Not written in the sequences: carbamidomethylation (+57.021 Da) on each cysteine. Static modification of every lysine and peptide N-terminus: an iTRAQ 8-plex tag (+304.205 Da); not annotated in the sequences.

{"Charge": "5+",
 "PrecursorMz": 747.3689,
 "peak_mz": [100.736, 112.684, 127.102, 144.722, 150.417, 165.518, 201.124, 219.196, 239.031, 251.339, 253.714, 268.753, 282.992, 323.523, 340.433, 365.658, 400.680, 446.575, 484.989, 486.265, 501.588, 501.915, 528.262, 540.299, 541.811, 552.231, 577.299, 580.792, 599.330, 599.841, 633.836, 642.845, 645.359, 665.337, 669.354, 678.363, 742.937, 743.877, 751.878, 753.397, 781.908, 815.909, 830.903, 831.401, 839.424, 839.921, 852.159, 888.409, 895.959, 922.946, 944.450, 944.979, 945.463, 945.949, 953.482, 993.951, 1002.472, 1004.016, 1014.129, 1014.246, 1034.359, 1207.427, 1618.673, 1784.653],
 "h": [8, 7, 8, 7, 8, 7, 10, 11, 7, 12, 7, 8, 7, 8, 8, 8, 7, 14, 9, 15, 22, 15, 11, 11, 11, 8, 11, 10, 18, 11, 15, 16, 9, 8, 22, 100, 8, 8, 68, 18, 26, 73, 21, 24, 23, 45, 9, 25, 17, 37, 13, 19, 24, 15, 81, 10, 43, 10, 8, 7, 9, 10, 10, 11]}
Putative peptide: TKEDDSAM(ox)QVDIDGTDFSKS(ph)EHIR
Probability correct: 0.50
Also possible: TKEDDSAM(ox)QVDIDGTDFS(ph)KSEHIR (0.30); TKEDDSAM(ox)QVDIDGT(ph)DFSKSEHIR (0.15)
The doubt is over which residue is modified.
Annotation (top candidate):
y9^3+: 501.588
y9^3+ isotope: 501.915
b4^2+: 541.811
y6^2+: 577.299
b5^2+: 599.330
b5^2+ isotope: 599.841
b6-18^2+: 633.836
b6^2+: 642.845
y8-98^2+: 645.359
b7-18^2+: 669.354
b7^2+: 678.363
b8^2+: 751.878
y10-98^2+: 753.397
y11-98^2+: 781.908
b9^2+: 815.909
y11^2+: 830.903
y11^2+ isotope: 831.401
y12-98^2+: 839.424
y12-98^2+ isotope: 839.921
y12^2+: 888.409
y13-98^2+: 895.959
b11^2+: 922.946
y13^2+: 944.979
y14-98^2+: 953.482
y14-17^2+: 993.951
y14^2+: 1002.472

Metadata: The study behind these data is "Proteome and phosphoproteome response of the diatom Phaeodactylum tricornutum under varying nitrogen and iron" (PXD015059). Sample source (organism): Phaeodactylum tricornutum. Acquisition was done on LTQ Orbitrap Velos.